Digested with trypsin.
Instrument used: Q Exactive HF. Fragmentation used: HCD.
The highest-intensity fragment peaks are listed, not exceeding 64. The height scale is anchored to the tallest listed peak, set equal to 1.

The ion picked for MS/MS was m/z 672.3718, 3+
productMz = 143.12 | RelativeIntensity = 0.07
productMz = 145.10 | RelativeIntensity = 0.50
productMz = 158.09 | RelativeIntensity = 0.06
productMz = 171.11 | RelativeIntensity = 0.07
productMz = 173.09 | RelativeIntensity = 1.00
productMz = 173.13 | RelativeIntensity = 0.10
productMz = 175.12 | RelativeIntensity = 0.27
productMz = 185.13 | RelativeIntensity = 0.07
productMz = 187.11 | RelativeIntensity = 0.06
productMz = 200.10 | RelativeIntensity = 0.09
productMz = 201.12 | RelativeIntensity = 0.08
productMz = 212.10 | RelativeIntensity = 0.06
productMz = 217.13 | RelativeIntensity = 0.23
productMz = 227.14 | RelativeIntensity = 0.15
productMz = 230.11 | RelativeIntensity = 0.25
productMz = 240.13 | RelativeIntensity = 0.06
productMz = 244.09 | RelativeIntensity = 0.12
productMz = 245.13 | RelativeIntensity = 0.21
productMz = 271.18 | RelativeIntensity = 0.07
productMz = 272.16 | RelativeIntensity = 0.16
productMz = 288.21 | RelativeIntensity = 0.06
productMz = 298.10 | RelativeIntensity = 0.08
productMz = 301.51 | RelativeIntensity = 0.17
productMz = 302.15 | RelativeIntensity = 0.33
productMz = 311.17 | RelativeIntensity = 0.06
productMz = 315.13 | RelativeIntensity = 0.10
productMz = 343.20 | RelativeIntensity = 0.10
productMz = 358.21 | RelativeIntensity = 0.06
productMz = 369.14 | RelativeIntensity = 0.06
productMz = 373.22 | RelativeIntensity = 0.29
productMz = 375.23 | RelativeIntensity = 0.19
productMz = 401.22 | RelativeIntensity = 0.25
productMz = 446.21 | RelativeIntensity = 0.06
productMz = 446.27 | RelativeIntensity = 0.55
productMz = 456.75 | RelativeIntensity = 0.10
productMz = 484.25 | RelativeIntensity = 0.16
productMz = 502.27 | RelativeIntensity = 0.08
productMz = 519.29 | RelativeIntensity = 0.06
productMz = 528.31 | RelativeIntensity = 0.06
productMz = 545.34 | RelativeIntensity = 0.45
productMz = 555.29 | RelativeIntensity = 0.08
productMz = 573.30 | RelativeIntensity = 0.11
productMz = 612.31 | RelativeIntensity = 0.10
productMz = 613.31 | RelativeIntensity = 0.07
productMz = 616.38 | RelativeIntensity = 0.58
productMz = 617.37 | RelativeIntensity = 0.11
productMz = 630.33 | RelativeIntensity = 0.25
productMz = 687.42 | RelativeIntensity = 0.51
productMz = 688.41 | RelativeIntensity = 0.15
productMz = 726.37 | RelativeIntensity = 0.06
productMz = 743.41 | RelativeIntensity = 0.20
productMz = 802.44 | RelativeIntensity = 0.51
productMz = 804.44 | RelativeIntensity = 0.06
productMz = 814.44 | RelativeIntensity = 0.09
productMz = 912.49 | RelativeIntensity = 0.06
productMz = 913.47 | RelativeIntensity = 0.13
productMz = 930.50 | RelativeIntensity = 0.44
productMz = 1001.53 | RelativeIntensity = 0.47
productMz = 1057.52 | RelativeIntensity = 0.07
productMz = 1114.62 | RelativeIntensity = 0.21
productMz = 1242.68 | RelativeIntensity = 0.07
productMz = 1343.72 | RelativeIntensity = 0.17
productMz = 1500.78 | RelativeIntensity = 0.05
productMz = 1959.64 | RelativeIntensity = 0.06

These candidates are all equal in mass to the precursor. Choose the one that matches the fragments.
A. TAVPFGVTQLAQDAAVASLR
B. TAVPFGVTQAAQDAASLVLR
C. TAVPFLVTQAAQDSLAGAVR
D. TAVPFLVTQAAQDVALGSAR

The answer is A. b and y ions matched to peaks: 16 for A, 8 for B, 3 for C and 3 for D.

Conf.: 0.99
Labelled peaks:
y1: 175.12
y2: 288.21
y3: 375.23
y4: 446.27
y5: 545.34
y6: 616.38
y7: 687.42
y8: 802.44
y9: 930.50
y10: 1001.53
y11: 1114.62
y12: 1242.68
y13: 1343.72
b2: 173.09
b3: 272.16
b6: 573.30
y1-NH3: 158.09
y2-NH3: 271.18
y3-NH3: 358.21
y9-H2O: 912.49
y9-NH3: 913.47
y9-H2O^2+: 456.75
b6-H2O: 555.29
a2: 145.10
int. AV-CO: 143.12
int. AV: 171.11
int. VT-CO: 173.13
int. LA: 185.13
int. AQ: 200.10
int. VT: 201.12
int. TQ-H2O: 212.10
int. PF-CO: 217.13
int. TQ: 230.11
int. QD: 244.09
int. PF: 245.13
int. PFG: 302.15
int. AQD: 315.13
int. TQL: 343.20
int. VPFG: 401.22
int. PFGVT: 502.27
int. PFGVTQ: 630.33